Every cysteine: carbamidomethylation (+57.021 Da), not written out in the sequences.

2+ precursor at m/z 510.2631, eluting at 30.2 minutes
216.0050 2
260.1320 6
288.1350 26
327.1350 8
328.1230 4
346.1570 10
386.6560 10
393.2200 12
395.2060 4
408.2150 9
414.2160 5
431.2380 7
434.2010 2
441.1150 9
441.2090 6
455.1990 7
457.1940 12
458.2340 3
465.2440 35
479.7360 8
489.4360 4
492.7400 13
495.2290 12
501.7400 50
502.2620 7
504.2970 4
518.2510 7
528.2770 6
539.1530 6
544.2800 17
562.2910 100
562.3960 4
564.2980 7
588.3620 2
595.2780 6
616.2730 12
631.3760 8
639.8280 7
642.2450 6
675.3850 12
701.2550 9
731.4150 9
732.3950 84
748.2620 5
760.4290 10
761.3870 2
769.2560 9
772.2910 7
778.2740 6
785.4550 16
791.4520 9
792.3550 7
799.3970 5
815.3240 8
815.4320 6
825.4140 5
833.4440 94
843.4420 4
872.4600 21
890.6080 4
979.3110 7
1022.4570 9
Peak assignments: y4 at 408.22; y5 +G at 465.24; y6 +P at 562.29; y7 +I at 675.39; y8 +G at 732.40; y9 +T at 833.44; b2 +WT at 288.14; b4 +GI at 458.23; y9-18 at 815.43; a2 at 260.13
Rank 1: WTGIPGFGGK, 99%
Modified residues: none; Calculated mass: 1018.5236 Da; Intensity explained: 46%; Cleavages seen: 6 of 9; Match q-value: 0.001; Protein: Mitochondrial aspartate-glutamate transporter AGC1 (PDIGIT_LOCUS9158, A0A9W4UGH8); Location: 794-803; Protein's organism: Periconia digitata; Observed mass: 1018.512 Da

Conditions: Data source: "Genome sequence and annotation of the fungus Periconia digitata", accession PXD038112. The sample was obtained from Periconia digitata. The sample: strain: Y3 (CNCM I-4278); material: mycelium. The proteins had been digested by trypsin. MS/MS acquired on timsTOF Pro.